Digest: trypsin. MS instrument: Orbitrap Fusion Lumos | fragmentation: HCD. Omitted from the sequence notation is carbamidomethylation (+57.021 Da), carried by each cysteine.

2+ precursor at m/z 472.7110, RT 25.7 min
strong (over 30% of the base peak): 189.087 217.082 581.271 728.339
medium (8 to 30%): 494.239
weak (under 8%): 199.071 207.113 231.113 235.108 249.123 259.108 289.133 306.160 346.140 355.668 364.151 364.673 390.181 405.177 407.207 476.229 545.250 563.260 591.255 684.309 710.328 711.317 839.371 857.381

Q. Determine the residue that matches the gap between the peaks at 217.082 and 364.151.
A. Taking the difference yields 147.069, in agreement with phenylalanine (F), residue mass 147.068.

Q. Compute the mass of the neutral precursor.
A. 943.407 Da, found by subtracting 1.00728 from the m/z and multiplying the difference by 2.

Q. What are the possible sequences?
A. SEFSSTMR, confident

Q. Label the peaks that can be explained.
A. 306.160 (y2), 407.207 (y3), 494.239 (y4), 581.271 (y5), 728.339 (y6), 364.673 (y6 2+), 857.381 (y7), 217.082 (b2), 364.151 (b3), 289.133 (y2-NH3), 390.181 (y3-NH3), 476.229 (y4-H2O), 563.260 (y5-H2O), 710.328 (y6-H2O), 711.317 (y6-NH3), 355.668 (y6-H2O 2+), 839.371 (y7-H2O), 199.071 (b2-H2O), 346.140 (b3-H2O), 189.087 (a2), 207.113 (int(FS-CO)), 235.108 (int(FS))